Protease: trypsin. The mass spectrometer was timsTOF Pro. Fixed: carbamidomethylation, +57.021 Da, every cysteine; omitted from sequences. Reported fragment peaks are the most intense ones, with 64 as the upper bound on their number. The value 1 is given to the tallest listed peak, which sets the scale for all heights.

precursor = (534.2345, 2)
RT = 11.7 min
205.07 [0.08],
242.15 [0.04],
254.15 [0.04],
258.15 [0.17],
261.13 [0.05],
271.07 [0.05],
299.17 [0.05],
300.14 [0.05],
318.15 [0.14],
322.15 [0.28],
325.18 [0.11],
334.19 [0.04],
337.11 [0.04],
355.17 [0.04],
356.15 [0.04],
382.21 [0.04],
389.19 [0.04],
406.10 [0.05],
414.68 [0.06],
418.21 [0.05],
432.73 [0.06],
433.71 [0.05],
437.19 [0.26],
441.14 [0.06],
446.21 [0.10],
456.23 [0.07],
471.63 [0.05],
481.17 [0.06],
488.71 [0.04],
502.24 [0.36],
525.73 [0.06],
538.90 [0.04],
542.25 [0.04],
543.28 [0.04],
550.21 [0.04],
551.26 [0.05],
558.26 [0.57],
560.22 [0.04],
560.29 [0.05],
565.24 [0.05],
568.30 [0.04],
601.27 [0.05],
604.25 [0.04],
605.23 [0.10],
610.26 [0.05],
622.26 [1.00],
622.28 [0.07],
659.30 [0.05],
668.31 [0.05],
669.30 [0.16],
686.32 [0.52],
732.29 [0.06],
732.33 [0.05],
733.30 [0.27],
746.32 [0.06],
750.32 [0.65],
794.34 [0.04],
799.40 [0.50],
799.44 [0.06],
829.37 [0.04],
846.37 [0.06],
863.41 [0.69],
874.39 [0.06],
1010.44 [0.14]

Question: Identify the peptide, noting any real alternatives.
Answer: GM(ox)IQGQDM(ox)R
How sure: firm, 99%

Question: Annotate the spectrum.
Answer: 205.07: b2+ | 254.15: b3-CH4SO+ | 300.14: b3-H2O+ | 318.15: b3+ | 322.15: y2+ | 382.21: b4-CH4SO+ | 389.19: internal M(ox)IQ | 418.21: a4+ | 437.19: y3+ | 446.21: b4+ | 502.24: precursor-CH4SO++ | 525.73: precursor-NH3++ | 558.26: y5-CH4SO+ | 565.24: y4+ | 604.25: y5-H2O+ | 605.23: y5-NH3+ | 622.26: y5+ | 686.32: y6-CH4SO+ | 733.30: y6-NH3+ | 746.32: b7+ | 750.32: y6+ | 846.37: y7-NH3+ | 863.41: y7+ | 1010.44: y8+

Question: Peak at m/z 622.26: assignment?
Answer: The ion observed at m/z 622.26 is y5+. It represents the last 5 residues (GQDMR), charge 1+.

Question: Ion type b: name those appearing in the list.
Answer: b2, b3, b4 and b7.

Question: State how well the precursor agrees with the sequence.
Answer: +0.8 ppm, based on a calculated m/z of 534.2341.